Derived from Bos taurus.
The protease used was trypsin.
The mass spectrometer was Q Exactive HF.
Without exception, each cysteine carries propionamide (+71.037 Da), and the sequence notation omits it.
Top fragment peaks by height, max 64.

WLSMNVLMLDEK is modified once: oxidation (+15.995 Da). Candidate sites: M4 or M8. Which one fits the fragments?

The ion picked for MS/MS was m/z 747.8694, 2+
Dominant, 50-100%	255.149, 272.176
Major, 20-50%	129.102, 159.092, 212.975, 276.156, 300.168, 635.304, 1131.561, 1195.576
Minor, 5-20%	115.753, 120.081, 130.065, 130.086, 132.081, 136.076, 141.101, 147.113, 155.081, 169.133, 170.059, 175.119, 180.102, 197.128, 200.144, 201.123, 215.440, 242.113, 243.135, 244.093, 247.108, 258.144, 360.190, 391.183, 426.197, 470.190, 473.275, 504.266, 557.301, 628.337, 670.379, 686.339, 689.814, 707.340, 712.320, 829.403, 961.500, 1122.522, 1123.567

The modification lies on M4, hence WLSM[Oxidation]NVLMLDEK. y5 at 635.304 and y8 at 961.500 can be matched with the modification on M4, but not with it on M8.

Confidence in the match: 0.99
Peaks accounted for: 129.10 y1-H2O, 130.09 y1-NH3, 147.11 y1, 159.09 imm W, 201.12 internal LS, 258.14 y2-H2O, 272.18 a2, 276.16 y2, 300.17 b2, 391.18 y3, 504.27 y4, 635.30 y5, 961.50 y8, 1195.58 y10